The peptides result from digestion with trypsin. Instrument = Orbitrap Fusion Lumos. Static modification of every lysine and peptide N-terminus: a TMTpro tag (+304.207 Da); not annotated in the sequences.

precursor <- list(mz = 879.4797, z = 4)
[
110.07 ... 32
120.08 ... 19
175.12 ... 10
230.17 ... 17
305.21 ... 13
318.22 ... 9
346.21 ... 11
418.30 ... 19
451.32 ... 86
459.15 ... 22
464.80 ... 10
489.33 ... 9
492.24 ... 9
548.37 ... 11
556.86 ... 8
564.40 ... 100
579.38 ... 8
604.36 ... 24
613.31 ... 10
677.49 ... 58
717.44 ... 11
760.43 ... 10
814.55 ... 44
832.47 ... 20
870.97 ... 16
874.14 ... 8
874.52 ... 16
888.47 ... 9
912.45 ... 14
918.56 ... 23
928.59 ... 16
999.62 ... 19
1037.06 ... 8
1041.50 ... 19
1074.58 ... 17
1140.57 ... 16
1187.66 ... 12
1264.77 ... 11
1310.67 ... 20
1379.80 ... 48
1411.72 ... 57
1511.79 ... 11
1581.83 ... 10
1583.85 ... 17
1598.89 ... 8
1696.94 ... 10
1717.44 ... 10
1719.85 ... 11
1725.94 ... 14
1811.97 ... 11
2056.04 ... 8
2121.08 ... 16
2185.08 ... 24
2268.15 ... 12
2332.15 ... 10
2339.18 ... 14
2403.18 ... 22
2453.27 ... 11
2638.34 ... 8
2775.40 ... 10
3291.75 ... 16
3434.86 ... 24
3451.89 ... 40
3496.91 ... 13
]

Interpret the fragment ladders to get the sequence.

The precursor sits at m/z 879.4797 with charge 4+, so the neutral mass is 3513.890 Da.

y ions in order from the C-terminus, measured from water plus a proton (19.018):
y1 451.32: +432.30 = K(+304.21)
y2 564.40: +113.08 = L/I
y3 677.49: +113.09 = L/I
y4 814.55: +137.06 = H
y5 928.59: +114.04 = N
y6 999.62: +71.03 = A
Final y -> MH+: 2515.28 = a stretch that the mass alone does not identify

Beginning at a proton (1.007), read the b ions from the N-terminus:
b1 418.30: +417.29 = L/I with the terminal +304.21
b2 489.33: +71.03 = A
b3 604.36: +115.03 = D
b4 717.44: +113.08 = L/I
b5 832.47: +115.03 = D
b6 1264.77: +432.30 = K(+304.21)
b7 1379.80: +115.03 = D
b9 1583.85: +204.05 = a gap, perhaps C + T, or G + M(+15.99)
b10 1696.94: +113.09 = L/I
b11 1811.97: +115.03 = D
b13 2056.04: +244.07 = a gap, perhaps D + E, or M(+15.99) + P
b14 2185.08: +129.04 = E
b15 2332.15: +147.07 = F
b16 2403.18: +71.03 = A

Between the cleavages of b 2403.18 and y 999.62, by the precursor mass: 113.10 = L/I

What the steps support is LADLDKD(204.05 Da)LD(244.07 Da)EFALANHLLK; they leave the rest open. Mass does not tell L from I, so L stands for either.

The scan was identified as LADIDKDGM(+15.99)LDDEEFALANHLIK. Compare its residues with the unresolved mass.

The gap of 204.05 is GM(+15.99), calculated 204.057.
The gap of 244.07 is DE, calculated 244.070.
The peptide's calculated mass is 3513.885 Da.

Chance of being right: 99%
What each peak is: 110.07 -> imm(H), 120.08 -> imm(F), 305.21 -> whole tag, 418.30 -> b1+, 451.32 -> y1+, 464.80 -> y5++, 489.33 -> b2+, 556.86 -> y7++, 564.40 -> y2+, 604.36 -> b3+, 677.49 -> y3+, 717.44 -> b4+, 814.55 -> y4+, 832.47 -> b5+, 928.59 -> y5+, 999.62 -> y6+, 1264.77 -> b6+, 1379.80 -> b7+, 1583.85 -> b9+, 1696.94 -> b10+, 1811.97 -> b11+, 2056.04 -> b13+, 2121.08 -> b14-CH4SO+, 2185.08 -> b14+, 2268.15 -> b15-CH4SO+, 2332.15 -> b15+, 2339.18 -> b16-CH4SO+, 2403.18 -> b16+